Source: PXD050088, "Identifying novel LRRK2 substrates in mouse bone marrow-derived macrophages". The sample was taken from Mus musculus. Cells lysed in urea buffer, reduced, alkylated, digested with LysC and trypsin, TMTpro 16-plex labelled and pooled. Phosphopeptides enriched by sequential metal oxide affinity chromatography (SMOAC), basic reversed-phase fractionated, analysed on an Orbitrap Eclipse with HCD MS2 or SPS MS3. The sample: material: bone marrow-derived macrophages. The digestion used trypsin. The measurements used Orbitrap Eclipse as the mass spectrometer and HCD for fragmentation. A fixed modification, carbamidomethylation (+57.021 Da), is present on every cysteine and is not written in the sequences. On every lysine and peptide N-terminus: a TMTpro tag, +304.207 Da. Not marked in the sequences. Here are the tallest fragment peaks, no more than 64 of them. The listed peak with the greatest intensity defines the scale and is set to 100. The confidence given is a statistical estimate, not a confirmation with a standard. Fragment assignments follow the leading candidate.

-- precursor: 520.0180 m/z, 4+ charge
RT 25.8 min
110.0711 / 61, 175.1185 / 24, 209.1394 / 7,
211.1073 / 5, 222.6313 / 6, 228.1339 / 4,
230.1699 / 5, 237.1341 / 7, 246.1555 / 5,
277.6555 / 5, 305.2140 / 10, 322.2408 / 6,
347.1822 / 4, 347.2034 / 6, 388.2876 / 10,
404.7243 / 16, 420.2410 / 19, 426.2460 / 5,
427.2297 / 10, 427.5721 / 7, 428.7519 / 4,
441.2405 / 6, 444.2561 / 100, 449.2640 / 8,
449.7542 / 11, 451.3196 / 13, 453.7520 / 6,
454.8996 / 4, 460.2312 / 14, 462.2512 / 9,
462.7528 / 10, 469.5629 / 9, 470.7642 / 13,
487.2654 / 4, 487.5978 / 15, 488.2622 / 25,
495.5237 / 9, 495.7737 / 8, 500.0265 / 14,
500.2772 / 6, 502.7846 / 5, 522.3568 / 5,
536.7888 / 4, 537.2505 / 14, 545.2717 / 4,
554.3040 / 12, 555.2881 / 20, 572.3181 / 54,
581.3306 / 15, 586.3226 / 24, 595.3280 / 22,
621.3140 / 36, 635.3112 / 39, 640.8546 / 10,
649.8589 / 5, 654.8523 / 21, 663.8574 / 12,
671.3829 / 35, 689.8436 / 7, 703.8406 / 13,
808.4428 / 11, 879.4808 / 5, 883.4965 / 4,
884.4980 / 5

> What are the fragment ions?
175.1185 (y1); 246.1555 (y2); 347.2034 (y3); 444.2561 (y4); 222.6313 (y4²⁺); 572.3181 (y5); 671.3829 (y6); 808.4428 (y7); 404.7243 (y7²⁺); 502.7846 (y9²⁺); 420.2410 (b1); 453.7520 (b5²⁺); 537.2505 (b6²⁺); 635.3112 (b8²⁺); 703.8406 (b9²⁺); 469.5629 (b9³⁺); 545.2717 (b11³⁺); 426.2460 (y4-H2O); 427.2297 (y4-NH3); 554.3040 (y5-H2O); 555.2881 (y5-NH3); 277.6555 (y5-H2O²⁺); 488.2622 (b6-H3PO4²⁺); 536.7888 (b7-H3PO4²⁺); 586.3226 (b8-H3PO4²⁺); 654.8523 (b9-H3PO4²⁺); 495.5237 (precursor-H3PO4⁴⁺); 209.1394 (internal VH-CO); 228.1339 (internal VQ); 237.1341 (internal VH); 487.2654 (internal TTQR); 110.0711 (immonium H); 305.2140 (cleaved tag); 495.7737 (precursor-H3PO4⁴⁺ 13C)

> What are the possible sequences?
DTTQRS(+79.97)PVHVQPTAR [fairly high]

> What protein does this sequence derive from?
AHNAK nucleoprotein 2 (Ahnak2, A0A7N9VR94), residues 3378 to 3392.

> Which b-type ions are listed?
b1, b5, b6, b8, b9 and b11.